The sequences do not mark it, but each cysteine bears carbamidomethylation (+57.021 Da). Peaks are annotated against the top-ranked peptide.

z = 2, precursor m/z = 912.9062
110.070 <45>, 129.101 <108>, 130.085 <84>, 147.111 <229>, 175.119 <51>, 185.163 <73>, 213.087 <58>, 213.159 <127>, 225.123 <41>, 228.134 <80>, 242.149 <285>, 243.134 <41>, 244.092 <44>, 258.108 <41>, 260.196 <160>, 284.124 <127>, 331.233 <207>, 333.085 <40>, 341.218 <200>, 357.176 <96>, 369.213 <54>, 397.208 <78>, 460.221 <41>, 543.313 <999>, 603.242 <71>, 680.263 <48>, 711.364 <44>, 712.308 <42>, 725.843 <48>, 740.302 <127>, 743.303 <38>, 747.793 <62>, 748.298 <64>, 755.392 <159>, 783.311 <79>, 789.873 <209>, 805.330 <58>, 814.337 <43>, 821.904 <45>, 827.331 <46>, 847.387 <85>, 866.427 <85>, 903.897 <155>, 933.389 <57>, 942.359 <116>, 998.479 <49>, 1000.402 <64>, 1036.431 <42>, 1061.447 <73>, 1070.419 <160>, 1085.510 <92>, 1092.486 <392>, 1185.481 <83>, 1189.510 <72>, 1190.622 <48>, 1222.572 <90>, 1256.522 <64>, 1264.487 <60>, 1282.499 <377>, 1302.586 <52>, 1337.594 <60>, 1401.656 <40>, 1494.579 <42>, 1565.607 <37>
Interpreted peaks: 110.07 is imm(H) | 129.10 is y1-H2O+ | 130.09 is y1-NH3+ | 147.11 is y1+ | 213.09 is int PD | 242.15 is int GAL | 244.09 is int DQ | 260.20 is y2+ | 284.12 is int PDA | 331.23 is y3+ | 357.18 is int N[+0.9840]GAL | 397.21 is int PDAI | 543.31 is y5+ | 603.24 is b6+ | 712.31 is a7+ | 725.84 is y13++ | 740.30 is b7+ | 747.79 is b14++ | 748.30 is b14++ M+1 | 755.39 is y7+ | 783.31 is b15++ | 789.87 is y15++ | 827.33 is b8+ | 847.39 is y16++ | 866.43 is y8-NH3+ | 903.90 is parent-H2O++ | 942.36 is b9+ | 998.48 is y9+ | 1070.42 is b10+ | 1085.51 is y10+ | 1222.57 is y11+ | 1264.49 is b12-H2O+ | 1282.50 is b12+ | 1337.59 is y12+ | 1494.58 is b14+ | 1565.61 is b15+
Best candidate: MN[+0.9840]GALDHSDQPDPDAIK
Reliability: confident, 99%
Mods: deamidation on N2
Elemental formula: C75H117N21O30S
Monoisotopic mass: 1823.7996 Da
Mass error: -1.0 ppm
Share of listed intensity explained: 70%
Cleavages seen: 13 of 16
From protein: CUGBP Elav-like family member 2 (CELF2, O95319)
Residues: 25-41
Protein's organism: Homo sapiens

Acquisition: Sample: Homo sapiens. Sample conditions: method: strong cation exchange fractionation; extract: strong cation exchange peptide fraction; fraction: SCX fraction 3. The digest was prepared with trypsin. Fragmentation method: HCD.